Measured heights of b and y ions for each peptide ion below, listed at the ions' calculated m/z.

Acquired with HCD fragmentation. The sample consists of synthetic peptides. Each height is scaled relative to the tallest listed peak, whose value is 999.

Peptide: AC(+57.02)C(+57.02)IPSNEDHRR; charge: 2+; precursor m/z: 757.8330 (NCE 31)
175.119 460 y1
232.075 240 b2
392.106 739 b3
468.279 999 y3
505.190 130 b4
505.742 380 y8 2+
562.284 60 y9 2+
583.306 90 y4
642.299 150 y10 2+
722.314 100 y11 2+
913.423 30 y7
1010.476 370 y8
1047.387 100 b9
1340.547 110 b11

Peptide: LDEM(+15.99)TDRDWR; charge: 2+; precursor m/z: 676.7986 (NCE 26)
175.119 40 y1
361.198 999 y2
562.743 300 y8 2+
632.326 80 y4
992.399 659 b8
1178.478 20 b9

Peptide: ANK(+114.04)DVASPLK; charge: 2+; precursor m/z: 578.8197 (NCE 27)
147.113 290 y1
186.087 200 b2
357.250 609 y3
428.225 320 b3
444.282 480 y4
486.280 529 y8 2+
515.319 450 y5
543.301 470 y9 2+
614.387 330 y6
642.321 140 b5
713.358 120 b6
729.414 999 y7
800.390 220 b7
971.552 440 y8
1010.527 140 b9

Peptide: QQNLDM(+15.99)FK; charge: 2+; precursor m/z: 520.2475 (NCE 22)
147.113 100 y1
257.124 125 b2
294.181 150 y2
392.189 75 y6 2+
441.217 200 y3
556.244 999 y4
669.328 225 y5
783.371 500 y6
911.429 25 y7

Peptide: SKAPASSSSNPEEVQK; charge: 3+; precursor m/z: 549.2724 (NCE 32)
147.113 140 y1
216.134 200 b2
228.134 60 b5 2+
271.650 20 b6 2+
275.171 80 y2
287.171 110 b3
315.166 30 b7 2+
365.193 649 y6 2+
374.240 70 y3
422.214 40 y7 2+
455.261 50 b5
459.220 10 b10 2+
503.282 130 y4
542.293 80 b6
629.325 70 b7
632.325 90 y5
680.323 40 y13 2+
715.842 80 y14 2+
716.357 80 b8
729.378 999 y6
803.389 90 b9
843.421 110 y7
917.432 120 b10
930.453 70 y8
1017.485 30 y9
1104.517 10 y10
1191.549 10 y11

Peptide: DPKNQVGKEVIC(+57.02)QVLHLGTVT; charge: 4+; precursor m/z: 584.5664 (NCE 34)
110.071 150 immonium H
120.066 999 y1
213.087 40 b2
219.134 50 y2
341.182 40 b3
434.238 10 b8 2+
455.225 20 b4
490.287 20 y5
498.759 50 b9 2+
548.293 100 b10 2+
583.283 40 b5
604.835 70 b11 2+
615.993 80 b16 3+
627.346 40 y6
653.688 90 b17 3+
672.695 60 b18 3+
682.352 50 b6
684.851 20 b12 2+
706.377 30 b19 3+
739.400 20 b20 3+
740.430 30 y7
748.880 20 b13 2+
798.414 30 b14 2+
839.499 10 y8
854.956 20 b15 2+
867.468 20 b8
923.486 20 b16 2+
1008.538 10 b18 2+
1059.062 10 b19 2+

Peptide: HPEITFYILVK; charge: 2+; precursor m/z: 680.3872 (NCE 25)
147.113 110 y1
235.119 400 b2
246.181 120 y2
359.265 60 y3
444.716 30 b7 2+
477.246 30 b4
501.258 130 b8 2+
557.800 70 b9 2+
607.334 30 b10 2+
611.858 999 y10 2+
635.413 20 y5
725.362 20 b6
782.481 30 y6
883.529 80 y7
888.425 70 b7
996.613 100 y8
1001.509 170 b8
1114.593 120 b9
1125.655 310 y9
1213.662 70 b10
1222.708 280 y10

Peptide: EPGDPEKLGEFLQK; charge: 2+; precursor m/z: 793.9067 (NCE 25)
147.113 120 y1
227.103 100 b2
275.171 160 y2
388.255 70 y3
399.151 140 b4
535.324 120 y4
594.835 999 y10 2+
625.246 20 b6
652.348 40 y11 2+
680.859 200 y12 2+
720.854 70 b13 2+
721.388 190 y6
729.385 889 y13 2+
753.341 20 b7
834.472 170 y7
866.425 30 b8
962.567 110 y8
1052.490 40 b10
1091.609 20 y9
1188.662 450 y10
1199.558 20 b11
1312.642 90 b12
1360.711 40 y12
1440.701 50 b13

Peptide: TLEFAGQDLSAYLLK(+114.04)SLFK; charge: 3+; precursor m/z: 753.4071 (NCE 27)
147.113 180 y1
215.139 889 b2
294.181 200 y2
344.182 420 b3
491.250 100 b4
494.297 380 y4
736.435 420 y5
848.967 490 y14 2+
884.486 460 y15 2+
958.020 929 y16 2+
962.603 360 y7
1022.541 999 y17 2+
1125.667 300 y8
1196.704 270 y9
1283.736 519 y10
1396.820 140 y11
1511.847 130 y12

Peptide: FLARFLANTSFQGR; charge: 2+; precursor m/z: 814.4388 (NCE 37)
175.119 859 y1
232.140 250 y2
261.160 619 b2
488.298 260 b4
507.267 230 y4
594.299 250 y5
695.347 340 y6
748.450 160 b6
809.390 440 y7
819.488 340 b7
880.427 969 y8
933.531 370 b8
993.511 539 y9
1121.610 190 b10
1140.580 999 y10
1268.679 180 b11
1453.759 150 b13

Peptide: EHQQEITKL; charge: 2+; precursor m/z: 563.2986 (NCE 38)
132.102 60 y1
260.197 539 y2
267.109 999 b2
361.245 210 y3
395.167 470 b3
474.329 70 y4
497.751 40 b8 2+
498.777 70 y8 2+
523.226 370 b4
603.371 60 y5
652.269 519 b5
731.430 60 y6
765.353 180 b6
859.488 100 y7
866.400 60 b7